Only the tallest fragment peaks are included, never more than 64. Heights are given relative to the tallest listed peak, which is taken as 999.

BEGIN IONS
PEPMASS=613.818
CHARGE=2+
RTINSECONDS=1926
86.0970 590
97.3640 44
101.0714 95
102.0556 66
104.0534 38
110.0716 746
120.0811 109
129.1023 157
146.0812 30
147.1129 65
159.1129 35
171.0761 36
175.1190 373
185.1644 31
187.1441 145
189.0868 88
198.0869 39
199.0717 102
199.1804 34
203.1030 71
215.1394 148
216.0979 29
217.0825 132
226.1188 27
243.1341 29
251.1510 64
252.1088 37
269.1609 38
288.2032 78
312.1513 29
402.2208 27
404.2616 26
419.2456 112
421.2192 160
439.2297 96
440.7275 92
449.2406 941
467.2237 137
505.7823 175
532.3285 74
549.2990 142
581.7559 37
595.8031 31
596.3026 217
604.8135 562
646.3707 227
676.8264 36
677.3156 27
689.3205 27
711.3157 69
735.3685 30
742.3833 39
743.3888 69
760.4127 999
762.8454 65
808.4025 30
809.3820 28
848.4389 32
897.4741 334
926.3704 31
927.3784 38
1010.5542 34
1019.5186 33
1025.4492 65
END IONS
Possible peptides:
#1 ESLHNNIMLR [confident]
Chemical formula: C51H87N17O16S | Theoretical neutral mass: 1225.6237 Da | Explained intensity: 75% | Species: Paracoccus denitrificans | Observed mass: 1225.621 Da | Residues the ladder does not order: none
What each peak is: 175.1190 (y1+), 288.2032 (y2+), 419.2456 (y3+), 532.3285 (y4+), 646.3707 (y5+), 760.4127 (y6+), 897.4741 (y7+), 449.2406 (y7++), 1010.5542 (y8+), 505.7823 (y8++), 549.2990 (y9++), 217.0825 (b2+), 467.2237 (b4+), 808.4025 (b7+), 402.2208 (y3-NH3+), 743.3888 (y6-NH3+), 440.7275 (y7-NH3++), 199.0717 (b2-H2O+), 102.0556 (a1+), 189.0868 (a2+), 439.2297 (a4+), 604.8135 (parent-H2O++), 251.1510 (internal LH), 252.1088 (internal HN), 86.0970 (L/I immonium), 104.0534 (M immonium), 110.0716 (H immonium)

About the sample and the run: The sample material stems from Paracoccus denitrificans SD1. Proteins were proteolysed with trypsin. The instrument in this experiment was Orbitrap Exploris 480; ions were fragmented by HCD.